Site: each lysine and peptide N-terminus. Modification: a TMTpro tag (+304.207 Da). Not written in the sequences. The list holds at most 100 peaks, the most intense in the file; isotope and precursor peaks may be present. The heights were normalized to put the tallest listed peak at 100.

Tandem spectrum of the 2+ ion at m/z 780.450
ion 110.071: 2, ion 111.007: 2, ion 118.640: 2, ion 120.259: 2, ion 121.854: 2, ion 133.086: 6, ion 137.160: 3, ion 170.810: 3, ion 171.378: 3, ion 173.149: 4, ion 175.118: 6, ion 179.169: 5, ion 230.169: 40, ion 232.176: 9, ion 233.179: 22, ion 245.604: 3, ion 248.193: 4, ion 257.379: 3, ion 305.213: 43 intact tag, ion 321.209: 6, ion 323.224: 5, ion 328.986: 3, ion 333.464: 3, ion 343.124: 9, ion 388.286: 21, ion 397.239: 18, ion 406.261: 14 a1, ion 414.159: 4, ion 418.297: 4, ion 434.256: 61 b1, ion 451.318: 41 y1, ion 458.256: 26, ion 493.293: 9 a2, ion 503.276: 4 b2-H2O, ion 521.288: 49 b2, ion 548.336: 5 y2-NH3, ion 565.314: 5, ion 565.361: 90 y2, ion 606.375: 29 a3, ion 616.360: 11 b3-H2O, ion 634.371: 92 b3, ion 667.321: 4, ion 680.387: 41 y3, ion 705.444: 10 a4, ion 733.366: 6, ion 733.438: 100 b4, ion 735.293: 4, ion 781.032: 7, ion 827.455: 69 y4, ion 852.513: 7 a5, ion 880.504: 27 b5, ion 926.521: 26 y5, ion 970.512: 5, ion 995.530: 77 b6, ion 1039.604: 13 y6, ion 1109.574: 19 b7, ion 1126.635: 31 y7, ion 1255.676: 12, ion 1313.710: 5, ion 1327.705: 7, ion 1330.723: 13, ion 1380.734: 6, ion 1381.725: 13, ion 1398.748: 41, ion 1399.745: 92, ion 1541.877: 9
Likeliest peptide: ESLVFDNK [99%]
Elemental formula: C58[13C]14H116N12[15N]4O21
Monoisotopic mass: 1558.8852 Da
Matched intensity: 66%
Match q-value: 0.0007
Protein: Alpha-actinin-3 (Actn3, O88990)
Specificity: one end was not made by the enzyme

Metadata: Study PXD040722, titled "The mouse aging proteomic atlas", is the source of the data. organism=Mus musculus. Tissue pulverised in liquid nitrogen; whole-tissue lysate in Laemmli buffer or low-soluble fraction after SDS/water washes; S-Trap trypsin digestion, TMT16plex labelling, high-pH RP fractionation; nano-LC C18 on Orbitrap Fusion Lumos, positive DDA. The sample: strain: C57BL/6J; genotype: wild type; mixed in run: ages 6, 15, 24 and 30 months. Proteins were cut into peptides with trypsin. The mass spectrometer was Orbitrap Fusion Lumos.